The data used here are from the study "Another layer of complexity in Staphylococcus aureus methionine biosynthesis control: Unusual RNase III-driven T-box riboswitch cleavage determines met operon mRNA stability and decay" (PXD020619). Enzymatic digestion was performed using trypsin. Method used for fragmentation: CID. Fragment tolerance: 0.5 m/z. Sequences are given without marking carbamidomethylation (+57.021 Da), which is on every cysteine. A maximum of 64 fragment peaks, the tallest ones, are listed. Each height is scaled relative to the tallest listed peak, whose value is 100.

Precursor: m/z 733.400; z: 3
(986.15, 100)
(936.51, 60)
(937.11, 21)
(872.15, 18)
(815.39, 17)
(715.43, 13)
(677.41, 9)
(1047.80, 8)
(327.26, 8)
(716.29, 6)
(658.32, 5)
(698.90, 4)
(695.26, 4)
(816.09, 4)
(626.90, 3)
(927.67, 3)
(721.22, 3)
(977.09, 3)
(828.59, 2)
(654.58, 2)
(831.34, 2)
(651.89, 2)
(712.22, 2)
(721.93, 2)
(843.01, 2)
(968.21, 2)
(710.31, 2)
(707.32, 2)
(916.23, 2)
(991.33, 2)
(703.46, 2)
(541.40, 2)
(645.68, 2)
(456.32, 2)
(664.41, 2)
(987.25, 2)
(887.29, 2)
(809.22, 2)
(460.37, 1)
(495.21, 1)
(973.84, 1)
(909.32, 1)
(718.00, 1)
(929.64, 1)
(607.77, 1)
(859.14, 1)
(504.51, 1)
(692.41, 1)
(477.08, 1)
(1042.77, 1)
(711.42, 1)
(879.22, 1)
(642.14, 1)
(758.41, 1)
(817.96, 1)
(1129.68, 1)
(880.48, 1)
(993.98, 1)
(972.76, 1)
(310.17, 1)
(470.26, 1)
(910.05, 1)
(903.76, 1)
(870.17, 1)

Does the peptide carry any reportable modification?
No modifications to list.

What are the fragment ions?
710.31: y6; 626.90: y11^2; 677.41: y12^2; 815.39: y14^2; 872.15: y15^2; 936.51: y16^2; 986.15: y17^2; 327.26: b3; 977.09: y17-H2O^2; 715.43: b6-NH3; 828.59: b7-NH3; 711.42: y6+i; 716.29: b6-NH3+i

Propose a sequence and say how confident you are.
NLVEIYLTSIIDNLHNAQK - almost certain, 99%

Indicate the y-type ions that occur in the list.
y6, y11, y12, y14, y15, y16 and y17.

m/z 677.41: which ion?
The peak at m/z 677.41 belongs to y12^2, i.e. the last 12 residues (TSIIDNLHNAQK), charge 2+.

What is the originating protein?
Type VII secretion system accessory factor EsaA (esaA, P0C049), residues 159 to 177.

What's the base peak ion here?
What appears at m/z 986.15 is y17^2, namely the last 17 residues (VEIYLTSIIDNLHNAQK), charge 2+.